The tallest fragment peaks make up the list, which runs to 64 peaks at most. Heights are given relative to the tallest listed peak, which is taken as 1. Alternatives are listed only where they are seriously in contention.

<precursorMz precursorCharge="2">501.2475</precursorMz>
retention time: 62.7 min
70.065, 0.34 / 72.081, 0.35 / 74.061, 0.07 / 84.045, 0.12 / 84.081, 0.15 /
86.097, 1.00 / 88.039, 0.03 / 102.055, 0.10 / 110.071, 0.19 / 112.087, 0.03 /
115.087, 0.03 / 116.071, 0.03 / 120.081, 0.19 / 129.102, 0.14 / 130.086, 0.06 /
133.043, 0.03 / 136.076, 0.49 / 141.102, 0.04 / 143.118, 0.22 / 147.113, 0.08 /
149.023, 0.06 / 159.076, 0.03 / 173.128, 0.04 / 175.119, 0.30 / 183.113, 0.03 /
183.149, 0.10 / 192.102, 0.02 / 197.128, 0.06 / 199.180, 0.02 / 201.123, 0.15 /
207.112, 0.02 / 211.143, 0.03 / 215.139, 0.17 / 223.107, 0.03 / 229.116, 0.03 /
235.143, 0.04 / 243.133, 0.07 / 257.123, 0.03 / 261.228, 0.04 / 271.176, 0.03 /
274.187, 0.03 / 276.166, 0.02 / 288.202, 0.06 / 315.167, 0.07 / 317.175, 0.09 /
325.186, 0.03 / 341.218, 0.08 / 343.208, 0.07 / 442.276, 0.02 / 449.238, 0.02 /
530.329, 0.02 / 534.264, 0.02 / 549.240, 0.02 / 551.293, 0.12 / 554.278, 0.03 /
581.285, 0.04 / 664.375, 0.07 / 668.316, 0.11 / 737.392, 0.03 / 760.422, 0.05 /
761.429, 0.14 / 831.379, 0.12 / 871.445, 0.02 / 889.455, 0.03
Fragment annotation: immonium V = 72.081 | immonium R-NH3 = 112.087 | immonium F = 120.081 | immonium C(cam) = 133.043 | immonium Y = 136.076 | a2+ = 143.118 | y1+ = 175.119 | y2+ = 274.187 | y4+ = 581.285 | y5+ = 668.316 | y6+ = 831.379
Possible peptides:
* AVYSC[Carbamidomethyl]FVR: 0.98
Modifications: carbamidomethylation on C5
Chemical formula: C45H68N12O12S
Calculated mass: 1000.4800 Da
Error: +0.4 ppm
Share of listed intensity explained: 30%
From protein: Basigin (A0A5K4F2R6)
Organism: Schistosoma mansoni
Residues whose order the peaks leave open: A1-V2, C5-F6

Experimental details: Source species: Schistosoma mansoni. Conditions of this sample: material: male posterior third (back end); time: adult, 45 days after mouse infection; sex: male. enzyme=trypsin.